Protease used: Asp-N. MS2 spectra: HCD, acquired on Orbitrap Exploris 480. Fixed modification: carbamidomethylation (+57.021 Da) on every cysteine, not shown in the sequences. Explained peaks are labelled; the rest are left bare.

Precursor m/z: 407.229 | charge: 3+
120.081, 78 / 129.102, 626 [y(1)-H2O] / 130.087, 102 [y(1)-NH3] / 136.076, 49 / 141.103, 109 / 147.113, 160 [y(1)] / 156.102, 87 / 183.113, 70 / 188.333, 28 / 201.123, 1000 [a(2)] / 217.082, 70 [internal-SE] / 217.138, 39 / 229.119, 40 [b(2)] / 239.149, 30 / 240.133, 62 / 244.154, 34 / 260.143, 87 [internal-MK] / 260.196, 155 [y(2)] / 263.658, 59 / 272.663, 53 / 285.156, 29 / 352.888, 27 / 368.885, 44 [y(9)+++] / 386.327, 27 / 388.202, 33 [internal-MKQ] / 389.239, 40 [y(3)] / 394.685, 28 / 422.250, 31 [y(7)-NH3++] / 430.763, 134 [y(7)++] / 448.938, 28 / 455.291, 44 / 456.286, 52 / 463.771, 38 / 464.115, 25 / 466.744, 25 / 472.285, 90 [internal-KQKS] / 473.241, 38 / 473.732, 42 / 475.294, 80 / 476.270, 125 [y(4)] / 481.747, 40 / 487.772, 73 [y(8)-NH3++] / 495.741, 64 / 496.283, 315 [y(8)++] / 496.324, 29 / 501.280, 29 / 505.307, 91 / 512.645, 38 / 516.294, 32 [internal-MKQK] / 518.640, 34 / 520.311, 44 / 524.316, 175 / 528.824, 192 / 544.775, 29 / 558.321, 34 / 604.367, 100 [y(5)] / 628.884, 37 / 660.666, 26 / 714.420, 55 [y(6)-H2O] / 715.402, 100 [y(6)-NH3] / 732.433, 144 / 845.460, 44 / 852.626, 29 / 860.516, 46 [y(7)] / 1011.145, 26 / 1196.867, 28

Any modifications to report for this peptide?
No reportable modification.

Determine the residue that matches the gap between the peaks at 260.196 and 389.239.
The gap equals 129.043 and corresponds to glutamate (E), which has a residue mass of 129.043.

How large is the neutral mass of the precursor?
The expression (m/z − 1.00728) × 3 evaluates to 1218.665 Da.

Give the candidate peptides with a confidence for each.
DIMKQKSELK, 99%